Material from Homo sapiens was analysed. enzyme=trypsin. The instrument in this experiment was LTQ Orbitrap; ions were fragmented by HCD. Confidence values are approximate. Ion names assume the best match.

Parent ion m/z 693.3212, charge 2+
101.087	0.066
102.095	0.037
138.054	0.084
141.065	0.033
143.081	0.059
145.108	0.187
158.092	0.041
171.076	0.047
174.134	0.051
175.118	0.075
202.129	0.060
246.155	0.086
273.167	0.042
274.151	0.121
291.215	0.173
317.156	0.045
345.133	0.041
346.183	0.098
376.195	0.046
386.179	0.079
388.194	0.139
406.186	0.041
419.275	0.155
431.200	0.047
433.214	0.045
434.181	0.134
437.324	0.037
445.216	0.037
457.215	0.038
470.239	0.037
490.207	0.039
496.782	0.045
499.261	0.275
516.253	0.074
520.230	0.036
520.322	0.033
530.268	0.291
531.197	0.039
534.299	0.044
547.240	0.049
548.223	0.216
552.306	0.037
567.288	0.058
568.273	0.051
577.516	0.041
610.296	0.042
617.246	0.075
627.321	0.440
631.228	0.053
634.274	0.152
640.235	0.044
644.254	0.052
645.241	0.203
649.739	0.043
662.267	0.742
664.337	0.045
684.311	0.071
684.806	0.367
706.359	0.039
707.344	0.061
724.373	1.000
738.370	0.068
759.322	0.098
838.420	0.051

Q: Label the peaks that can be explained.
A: y1 = 175.118 | y4 = 346.183 | y5 = 433.214 | y6 = 530.268 | y7 = 627.321 | y8 = 724.373 | y9 = 838.420 | b1 = 274.151 | b2 = 434.181 | b3 = 548.223 | b4 = 662.267 | b5 = 759.322 | y1-NH3 = 158.092 | y7-NH3 = 610.296 | y8-H2O = 706.359 | y8-NH3 = 707.344 | b3-NH3 = 531.197 | b4-H2O = 644.254 | b4-NH3 = 645.241 | a1 = 246.155 | a2 = 406.186 | a3 = 520.230 | a4 = 634.274 | parent-H2O 2+ = 684.311 | parent-NH3 2+ = 684.806 | whole tag = 145.108

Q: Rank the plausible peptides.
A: (+144.10)-EC(+57.02)NNPPPSGGGR (almost certain)

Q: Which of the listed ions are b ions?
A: b1, b2, b3, b4 and b5.

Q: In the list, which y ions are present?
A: y1, y4, y5, y6, y7, y8 and y9.